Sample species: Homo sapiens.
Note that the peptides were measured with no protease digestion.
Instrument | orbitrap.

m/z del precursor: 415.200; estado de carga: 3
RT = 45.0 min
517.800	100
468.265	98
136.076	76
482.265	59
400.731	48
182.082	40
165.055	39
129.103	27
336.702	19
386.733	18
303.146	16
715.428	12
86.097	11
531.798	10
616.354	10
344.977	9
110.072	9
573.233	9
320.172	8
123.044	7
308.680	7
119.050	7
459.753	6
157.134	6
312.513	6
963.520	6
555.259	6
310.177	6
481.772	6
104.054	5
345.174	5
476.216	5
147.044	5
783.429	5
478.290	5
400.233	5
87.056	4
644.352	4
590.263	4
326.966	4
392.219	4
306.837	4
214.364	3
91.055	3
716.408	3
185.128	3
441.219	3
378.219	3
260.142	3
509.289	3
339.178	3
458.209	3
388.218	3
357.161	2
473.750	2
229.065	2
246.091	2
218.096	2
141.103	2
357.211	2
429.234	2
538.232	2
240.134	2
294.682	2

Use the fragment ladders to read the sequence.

The precursor sits at m/z 415.200 with charge 3+, so the neutral mass is 1242.578 Da.

With water plus a proton (19.018) as the starting point, the y ladder from the C-terminus reads:
y1 182.082: +163.064 = Y
y2 310.177: +128.095 = K
y3 441.219: +131.042 = M
y4 555.259: +114.040 = N
From the final y ion to the whole peptide (MH+): 688.33 = an unread stretch

With a proton (1.007) as the starting point, the b ladder from the N-terminus reads:
b? 345.174: +344.167 = an unread stretch
b? 476.216: +131.042 = M
b? 590.263: +114.047 = N

Between the cleavages of b 590.263 and y 555.259, by the precursor mass: 99.07 = V

That gives [344.167 Da]MNVNMKY; these steps do not settle the rest.

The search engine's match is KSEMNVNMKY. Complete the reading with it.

- KSE: calculated 344.170, observed 344.167
Peptide mass: 1242.574 Da (calculated).

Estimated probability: 99%
Peak identities: [(87.056, "N immonium"), (104.054, "M immonium"), (136.076, "Y immonium"), (182.082, "y1"), (310.177, "y2"), (345.174, "b3"), (441.219, "y3"), (458.209, "b4-H2O"), (476.216, "b4"), (538.232, "y4-NH3"), (555.259, "y4"), (573.233, "b5-NH3"), (590.263, "b5")]